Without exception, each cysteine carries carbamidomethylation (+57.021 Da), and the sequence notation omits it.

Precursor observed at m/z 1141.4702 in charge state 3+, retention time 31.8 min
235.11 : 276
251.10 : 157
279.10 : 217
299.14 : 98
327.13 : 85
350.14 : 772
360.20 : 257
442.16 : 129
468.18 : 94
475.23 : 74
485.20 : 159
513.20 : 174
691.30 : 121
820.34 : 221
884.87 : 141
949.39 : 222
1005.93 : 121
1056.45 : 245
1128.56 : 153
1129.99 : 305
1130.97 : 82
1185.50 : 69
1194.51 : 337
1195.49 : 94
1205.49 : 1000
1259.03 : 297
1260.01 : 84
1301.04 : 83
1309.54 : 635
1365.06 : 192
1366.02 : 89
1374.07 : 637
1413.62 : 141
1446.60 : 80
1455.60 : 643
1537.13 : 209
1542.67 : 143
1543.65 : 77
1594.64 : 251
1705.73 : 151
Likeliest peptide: AYDYYETEEFTIEEYRDPCGAESEDRNA (99%)
PTMs: only the fixed ones | Formula: C146H204N36O58S | Calculated monoisotopic mass: 3421.3841 Da | Share of listed intensity explained: 88% | Bond coverage: 17 of 27 | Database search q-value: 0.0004 | Residues the ladder does not order: A1-Y2, E14-D17, P18-A21, S23-E24, R26-A28
Ion assignments:
235.11 : 276 <b2>
251.10 : 157 <internal YD-CO>
279.10 : 217 <internal YD>
299.14 : 98 <internal YY-CO>
327.13 : 85 <internal YY>
350.14 : 772 <b3>
360.20 : 257 <y3>
442.16 : 129 <internal YDY>
468.18 : 94 <none>
475.23 : 74 <y4>
485.20 : 159 <a4>
513.20 : 174 <b4>
691.30 : 121 <y6>
820.34 : 221 <y7>
884.87 : 141 <y15 2+>
949.39 : 222 <y16 2+>
1005.93 : 121 <y17 2+>
1056.45 : 245 <y18 2+>
1128.56 : 153 <none>
1129.99 : 305 <y19 2+>
1130.97 : 82 <none>
1185.50 : 69 <y20-H2O 2+>
1194.51 : 337 <y20 2+>
1195.49 : 94 <none>
1205.49 : 1000 <y11>
1259.03 : 297 <y21 2+>
1260.01 : 84 <none>
1301.04 : 83 <y22-NH3 2+>
1309.54 : 635 <y22 2+>
1365.06 : 192 <y23-H2O 2+>
1366.02 : 89 <none>
1374.07 : 637 <y23 2+>
1413.62 : 141 <none>
1446.60 : 80 <y24-H2O 2+>
1455.60 : 643 <y24 2+>
1537.13 : 209 <y25 2+>
1542.67 : 143 <none>
1543.65 : 77 <none>
1594.64 : 251 <y26 2+>
1705.73 : 151 <none>

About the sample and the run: The sample analysed here came from Ursus arctos arctos. Sample details: material: blood plasma (EDTA); extract: 50K MWCO filter permeate. The digesting enzyme was trypsin. Spectra from Q Exactive HF, fragmentation method HCD.